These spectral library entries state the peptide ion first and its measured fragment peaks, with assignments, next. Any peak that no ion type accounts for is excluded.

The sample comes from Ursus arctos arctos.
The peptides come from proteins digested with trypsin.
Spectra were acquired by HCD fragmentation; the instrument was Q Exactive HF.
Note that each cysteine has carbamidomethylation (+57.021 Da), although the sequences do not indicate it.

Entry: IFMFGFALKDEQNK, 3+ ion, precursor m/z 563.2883
<pre>
120.081:999 (immonium F);
129.103:324 (y1-H2O);
130.087:84 (y1-NH3);
147.113:100 (y1);
205.098:99 (int FG);
219.113:25 (int FA);
233.165:572 (a2);
242.187:36 (int LK);
244.130:47 (y2-NH3);
251.122:536 (y4-NH3++);
261.159:275 (b2);
276.135:122 (int GFA);
279.117:193 (int FM);
336.138:134 (int MFG);
352.167:92 (int FGF);
371.204:27 (y3-H2O);
372.189:35 (y3-NH3);
389.216:72 (y3);
423.205:57 (int FGFA);
437.736:31 (y7++);
473.254:52 (y8++);
500.249:38 (y4-H2O);
501.235:35 (y4-NH3);
518.256:90 (y4);
546.790:50 (y9++);
575.302:119 (y10++);
616.261:35 (y5-NH3);
633.284:176 (y5);
648.834:184 (y11++);
714.356:123 (b12++);
744.359:45 (y6-NH3);
761.380:270 (y6);
787.887:54 (y13++);
857.438:59 (y7-NH3);
874.465:175 (y7);
928.478:52 (y8-NH3);
945.503:201 (y8);
1092.564:49 (y9);
1132.571:41 (y10-NH3);
1149.593:223 (y10);
1296.655:83 (y11)
</pre>
Estimated confidence: 0.99

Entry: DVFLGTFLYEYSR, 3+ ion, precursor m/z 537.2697
<pre>
120.081:912 (immonium F);
136.076:562 (immonium Y);
158.093:95 (y1-NH3);
175.119:177 (y1);
187.108:771 (a2);
215.103:282 (b2);
233.166:437 (int FL-CO);
261.160:231 (int FL);
362.171:118 (b3);
425.215:342 (y3);
554.253:447 (y4);
717.320:999 (y5);
830.413:337 (y6);
977.473:141 (y7);
1135.546:289 (y9)
</pre>
Estimated confidence: 0.99

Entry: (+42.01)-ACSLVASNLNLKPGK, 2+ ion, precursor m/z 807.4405
<pre>
114.056:87 (b1);
129.103:344 (y1-H2O);
130.087:79 (y1-NH3);
133.043:259 (immonium C(cam));
147.113:131 (y1);
173.129:91 (int SL-CO);
201.124:59 (int SL);
202.083:91 (int SN);
204.135:180 (y2);
228.135:120 (int NL);
273.120:58 (int ASN);
274.086:356 (b2);
283.177:55 (y3-H2O);
301.188:927 (y3);
342.179:67 (int NLN);
343.107:801 (b3-H2O);
361.117:505 (b3);
386.206:77 (int ASNL);
429.209:76 (int SNLN);
429.283:338 (y4);
446.207:133 (a4);
456.192:999 (b4-H2O);
474.203:590 (b4);
573.272:370 (b5);
644.308:114 (b6);
656.413:110 (y6);
769.497:77 (y7);
883.541:102 (y8);
958.468:107 (b9);
970.571:360 (y9);
1041.609:772 (y10);
1140.677:509 (y11);
1253.772:86 (y12);
1340.797:91 (y13)
</pre>
Estimated confidence: 0.99

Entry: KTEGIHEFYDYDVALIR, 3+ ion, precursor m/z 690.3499
<pre>
175.119:918 (y1);
333.681:399 (b6++);
398.206:584 (b7++);
472.325:600 (y4);
529.299:414 (b5);
571.397:952 (y5);
666.346:600 (b6);
686.418:719 (y6);
795.397:341 (b7);
849.474:702 (y7);
964.514:999 (y8);
1127.576:945 (y9);
1274.637:537 (y10)
</pre>
Estimated confidence: 0.99